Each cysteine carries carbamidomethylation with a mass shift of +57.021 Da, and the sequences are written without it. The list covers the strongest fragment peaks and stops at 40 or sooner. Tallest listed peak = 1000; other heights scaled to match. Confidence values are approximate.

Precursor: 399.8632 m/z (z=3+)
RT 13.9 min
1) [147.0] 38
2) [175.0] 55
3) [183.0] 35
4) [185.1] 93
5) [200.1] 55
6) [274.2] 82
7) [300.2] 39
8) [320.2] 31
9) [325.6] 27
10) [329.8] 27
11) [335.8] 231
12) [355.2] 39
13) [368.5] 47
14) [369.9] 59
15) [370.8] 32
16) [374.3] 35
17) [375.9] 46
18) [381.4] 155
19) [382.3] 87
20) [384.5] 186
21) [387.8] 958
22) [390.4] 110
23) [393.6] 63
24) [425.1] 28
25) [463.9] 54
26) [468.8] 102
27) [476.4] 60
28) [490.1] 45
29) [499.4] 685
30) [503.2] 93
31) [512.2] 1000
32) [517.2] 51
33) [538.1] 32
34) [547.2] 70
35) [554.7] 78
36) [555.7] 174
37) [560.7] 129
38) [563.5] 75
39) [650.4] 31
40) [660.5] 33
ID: SSSSLHHGYSK(+8.01), 99%
Theoretical neutral mass: 1196.5665 Da; Precursor mass error: +1.0 ppm; Matched intensity: 28%; Bonds covered: 3 of 10; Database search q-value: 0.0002; Taxon: Staphylococcus aureus
Annotated peaks:
147.0	a2
175.0	b2
468.8	y8^2+
503.2	y9-H2O^2+
512.2	y9^2+
555.7	y10^2+

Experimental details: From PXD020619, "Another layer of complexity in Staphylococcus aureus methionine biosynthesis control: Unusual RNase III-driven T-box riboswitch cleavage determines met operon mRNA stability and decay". Biological source: Staphylococcus aureus subsp. aureus str. Newman. Peptides were generated by digestion with trypsin. These are CID spectra. Expect fragment mass errors of up to 0.5 m/z.